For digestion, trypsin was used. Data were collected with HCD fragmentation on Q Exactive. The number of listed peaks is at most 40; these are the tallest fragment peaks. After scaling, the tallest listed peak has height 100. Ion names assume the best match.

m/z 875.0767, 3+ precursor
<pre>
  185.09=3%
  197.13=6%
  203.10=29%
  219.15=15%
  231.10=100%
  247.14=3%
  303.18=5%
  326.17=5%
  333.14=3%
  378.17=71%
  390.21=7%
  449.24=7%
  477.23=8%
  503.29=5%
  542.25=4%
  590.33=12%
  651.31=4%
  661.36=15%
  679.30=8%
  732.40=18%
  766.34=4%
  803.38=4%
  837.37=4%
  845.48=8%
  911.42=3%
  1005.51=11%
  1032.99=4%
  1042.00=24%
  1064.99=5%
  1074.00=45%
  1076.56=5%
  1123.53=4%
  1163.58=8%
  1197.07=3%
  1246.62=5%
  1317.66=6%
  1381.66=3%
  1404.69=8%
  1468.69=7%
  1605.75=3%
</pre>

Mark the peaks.
303.18 is y3 +GAR | 390.21 is y4 +S | 503.29 is y5 +L | 590.33 is y6 +S | 661.36 is y7 +A | 732.40 is y8 +A | 845.48 is y9 +L | 1005.51 is y10 +C(cam) | 1076.56 is y11 +A | 1163.58 is y12 +S | 1381.66 is y14 +AM(ox) | 1468.69 is y15 +S | 1605.75 is y16 +H | 803.38 is y16^2+ | 911.42 is y18^2+ +SE | 1074.00 is y21^2+ +PVE | 1123.53 is y22^2+ +V | 1197.07 is y23^2+ +F | 231.10 is b2 +TE | 378.17 is b3 +F | 477.23 is b4 +V | 1246.62 is y13-CH4SO | 1317.66 is y14-CH4SO | 1404.69 is y15-CH4SO | 1042.00 is y21-CH4SO^2+ | 1064.99 is y21-H2O^2+ | 203.10 is a2 | 449.24 is a4 | 197.13 is int(VP) | 219.15 is int(FV-CO) | 247.14 is int(FV) | 326.17 is int(PVE) | 542.25 is int(PVESE) | 679.30 is int(PVESEH)

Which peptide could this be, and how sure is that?
#1 TEFVPVESEHSAM(ox)SAC(cam)LAASLSGAR (prob. 99%)

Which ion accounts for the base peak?
m/z 231.10: b2, the first 2 residues (TE), charge 1+.

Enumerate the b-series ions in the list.
b2, b3 and b4.

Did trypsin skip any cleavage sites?
None.